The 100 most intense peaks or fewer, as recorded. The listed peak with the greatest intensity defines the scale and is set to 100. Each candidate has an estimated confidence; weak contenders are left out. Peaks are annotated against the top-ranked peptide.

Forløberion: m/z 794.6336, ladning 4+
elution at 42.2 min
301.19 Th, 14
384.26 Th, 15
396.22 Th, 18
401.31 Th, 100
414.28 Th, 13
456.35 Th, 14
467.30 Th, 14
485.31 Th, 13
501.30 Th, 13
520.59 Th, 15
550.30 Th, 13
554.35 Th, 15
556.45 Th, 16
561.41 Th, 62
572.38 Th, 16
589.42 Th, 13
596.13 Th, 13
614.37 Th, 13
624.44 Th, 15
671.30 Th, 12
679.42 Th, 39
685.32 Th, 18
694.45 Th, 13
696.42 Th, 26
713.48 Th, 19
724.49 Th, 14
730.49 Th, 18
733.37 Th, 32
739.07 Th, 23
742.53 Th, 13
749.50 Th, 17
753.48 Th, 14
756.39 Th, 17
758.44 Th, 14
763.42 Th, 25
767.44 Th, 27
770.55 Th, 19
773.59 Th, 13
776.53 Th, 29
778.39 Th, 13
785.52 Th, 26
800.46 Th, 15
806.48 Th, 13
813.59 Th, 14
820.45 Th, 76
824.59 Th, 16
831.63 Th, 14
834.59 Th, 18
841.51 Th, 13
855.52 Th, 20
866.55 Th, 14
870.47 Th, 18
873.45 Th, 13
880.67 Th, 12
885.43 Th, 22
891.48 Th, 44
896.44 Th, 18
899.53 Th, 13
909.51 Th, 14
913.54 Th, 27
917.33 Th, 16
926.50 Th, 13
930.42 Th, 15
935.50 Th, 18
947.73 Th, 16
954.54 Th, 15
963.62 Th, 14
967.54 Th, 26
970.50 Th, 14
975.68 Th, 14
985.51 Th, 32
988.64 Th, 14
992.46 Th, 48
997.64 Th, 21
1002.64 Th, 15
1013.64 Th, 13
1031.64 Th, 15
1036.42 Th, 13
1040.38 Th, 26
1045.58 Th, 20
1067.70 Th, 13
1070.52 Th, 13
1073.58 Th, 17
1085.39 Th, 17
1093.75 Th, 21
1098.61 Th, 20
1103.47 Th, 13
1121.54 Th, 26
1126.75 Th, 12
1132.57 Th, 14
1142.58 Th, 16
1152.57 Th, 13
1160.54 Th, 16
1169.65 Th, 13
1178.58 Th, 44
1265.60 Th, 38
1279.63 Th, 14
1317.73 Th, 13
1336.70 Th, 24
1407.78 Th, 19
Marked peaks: y5 = 561.41, y6 = 733.37, y7 = 820.45, y8 = 891.48, y9 = 992.46, y10 = 1121.54, y11 = 1178.58, y12 = 1265.60, y13 = 1336.70, y14 = 1407.78, b4 = 301.19, b5 = 414.28, b6 = 485.31, b7 = 572.38, b10 = 785.52, b12 = 985.51, b13 = 1098.61, b14 = 1169.65, b17^2 = 749.50, y8-18 = 873.45, y11-18 = 1160.54, b5-18 = 396.22, b6-18 = 467.30, b7-18 = 554.35, b9-18 = 696.42, b10-18 = 767.44, b11-18 = 896.44, b12-18 = 967.54
Proposed peptides:
- GAATIASAAAEALAEQAEAAAASGETASD(+57.02)PAAFR [favoured]

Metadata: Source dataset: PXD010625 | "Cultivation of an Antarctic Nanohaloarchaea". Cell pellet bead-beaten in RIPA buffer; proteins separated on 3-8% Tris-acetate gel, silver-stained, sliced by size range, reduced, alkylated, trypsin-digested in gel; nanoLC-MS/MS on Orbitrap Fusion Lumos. The sample: run type: fraction series; organism: Candidatus Nanohaloarchaeum antarcticus with Halorubrum lacusprofundi (enrichment co-culture); material: cells (whole cell protein extract); extract: SDS-PAGE gel slice, in-gel trypsin digest; fraction: gel slice below 52 kDa. Cleaved with trypsin. Which instrument? Orbitrap Fusion Lumos. Fragment tolerance: 0.5 m/z.